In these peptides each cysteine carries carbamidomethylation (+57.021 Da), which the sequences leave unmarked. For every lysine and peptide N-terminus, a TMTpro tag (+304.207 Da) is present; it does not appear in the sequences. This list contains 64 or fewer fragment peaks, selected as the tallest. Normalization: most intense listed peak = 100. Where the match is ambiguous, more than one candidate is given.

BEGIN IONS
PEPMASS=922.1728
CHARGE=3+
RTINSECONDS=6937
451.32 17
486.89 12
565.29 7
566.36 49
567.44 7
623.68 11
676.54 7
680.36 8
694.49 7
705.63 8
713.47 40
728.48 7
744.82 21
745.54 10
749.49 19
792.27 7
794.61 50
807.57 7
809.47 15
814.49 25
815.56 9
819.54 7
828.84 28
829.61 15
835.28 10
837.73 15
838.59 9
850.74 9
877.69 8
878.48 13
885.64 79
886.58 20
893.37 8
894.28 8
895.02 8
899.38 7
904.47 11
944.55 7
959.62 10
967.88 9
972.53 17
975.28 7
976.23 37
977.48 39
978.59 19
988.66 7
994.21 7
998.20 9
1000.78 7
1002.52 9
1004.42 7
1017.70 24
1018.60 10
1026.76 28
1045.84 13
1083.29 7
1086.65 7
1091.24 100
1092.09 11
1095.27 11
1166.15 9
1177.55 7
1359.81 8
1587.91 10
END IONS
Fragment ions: y1 +K 451.32, y2 +D 566.36, y3 +F 713.47, y4 +T 814.49, y5 +Y 977.48, y7 +SL 1177.55, b5 819.54, b10 1359.81, b10^2+ 680.36, b11^2+ +E 744.82, b12 +V 1587.91, b12^2+ 794.61, b15^2+ +SLY 976.23, b16^2+ +T 1026.76, y5-H2O 959.62, y9-H2O^2+ 694.49, b14-H2O^2+ 885.64, b17-H2O^2+ 1091.24, y2 M+1 567.44, y4 M+1 815.56, y5 M+1 978.59
Candidate peptides: {"WAGLSIGQEIEVSLYTFDK": 0.90}
Modifications: only the fixed ones; Formula: C116[13C]14H200N24[15N]4O37; Calculated mass: 2763.4980 Da; Mass error: -0.5 ppm; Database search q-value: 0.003; From protein: Vesicle-fusing ATPase (NSF, P46459); Residues: 69-87; Neutral mass: 2763.497 Da; Residues the ladder does not order: W1-S5, I6-I10, S13-L14

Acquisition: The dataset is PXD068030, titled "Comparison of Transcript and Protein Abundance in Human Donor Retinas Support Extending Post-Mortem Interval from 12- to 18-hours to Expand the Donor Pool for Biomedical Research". The sample originates from Homo sapiens. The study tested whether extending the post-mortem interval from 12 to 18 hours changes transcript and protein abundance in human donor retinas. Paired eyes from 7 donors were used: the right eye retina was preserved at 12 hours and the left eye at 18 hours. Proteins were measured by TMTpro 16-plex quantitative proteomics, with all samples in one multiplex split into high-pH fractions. Recorded for this sample: material: retina (macular punch inferior to fovea); mixed in multiplex: post-mortem interval 12 h and 18 h, 7 donors; fraction: high pH fraction 32% acetonitrile. Proteolysis: trypsin. Instrument: Orbitrap Eclipse; fragmentation: CID. Low-resolution MS/MS; allow 0.5 m/z on fragment masses.